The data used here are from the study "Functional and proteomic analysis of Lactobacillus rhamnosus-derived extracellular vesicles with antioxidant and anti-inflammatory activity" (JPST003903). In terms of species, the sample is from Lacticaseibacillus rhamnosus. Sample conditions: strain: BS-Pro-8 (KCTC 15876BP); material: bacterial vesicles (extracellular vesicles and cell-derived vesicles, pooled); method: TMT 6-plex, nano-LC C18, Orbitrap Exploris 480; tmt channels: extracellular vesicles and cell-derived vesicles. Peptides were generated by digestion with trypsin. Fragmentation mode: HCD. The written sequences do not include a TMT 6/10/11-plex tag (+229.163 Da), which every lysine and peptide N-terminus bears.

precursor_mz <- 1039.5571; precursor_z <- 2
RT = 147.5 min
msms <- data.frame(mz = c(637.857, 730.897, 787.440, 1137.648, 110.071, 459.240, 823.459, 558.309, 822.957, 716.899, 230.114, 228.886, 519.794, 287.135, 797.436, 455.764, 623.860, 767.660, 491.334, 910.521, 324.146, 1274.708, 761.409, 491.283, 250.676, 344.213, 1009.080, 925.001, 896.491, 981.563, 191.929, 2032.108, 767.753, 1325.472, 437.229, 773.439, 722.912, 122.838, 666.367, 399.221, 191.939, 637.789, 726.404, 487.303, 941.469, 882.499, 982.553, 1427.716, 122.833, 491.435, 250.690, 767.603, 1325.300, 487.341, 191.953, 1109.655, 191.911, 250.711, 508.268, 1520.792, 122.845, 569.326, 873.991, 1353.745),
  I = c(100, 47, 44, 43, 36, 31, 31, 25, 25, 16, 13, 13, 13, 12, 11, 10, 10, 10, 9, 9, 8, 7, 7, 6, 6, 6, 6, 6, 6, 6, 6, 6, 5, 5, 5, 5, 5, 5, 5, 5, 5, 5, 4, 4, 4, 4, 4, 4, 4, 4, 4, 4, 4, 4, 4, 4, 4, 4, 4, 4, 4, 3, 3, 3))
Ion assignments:
m/z 230.11: y2 +PN
m/z 287.14: y3 +G
m/z 941.47: y8
m/z 1520.79: y15
m/z 344.21: b1 +N
m/z 459.24: b2 +D
m/z 558.31: b3 +V
m/z 726.40: b5 +PA
m/z 797.44: b6 +A
m/z 910.52: b7 +I
m/z 981.56: b8 +A
m/z 1137.65: b10 +GV
m/z 1274.71: b11 +H
m/z 637.86: b11++
m/z 730.90: b12++ +W
m/z 787.44: b13++ +L
m/z 822.96: b14++ +A
m/z 896.49: b15++ +F
m/z 925.00: b16++ +G
m/z 1109.66: a10
m/z 324.15: internal HW
m/z 437.23: internal HWL
m/z 508.27: internal HWLA
m/z 110.07: immonium H
m/z 823.46: b14++ iso1
Candidate peptides:
  NDVPAAIAGVHWLAFGPN - 99%
PTMs: only the fixed ones
Monoisotopic mass: 2077.0948 Da
Error: +2.3 ppm
Matched intensity: 68%
Cleavages seen: 14 of 17
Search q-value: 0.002
Precursor neutral mass: 2077.100 Da
Termini: one end was not made by the enzyme
Order not shown by the fragments: P4-A5, G9-V10, P17-N18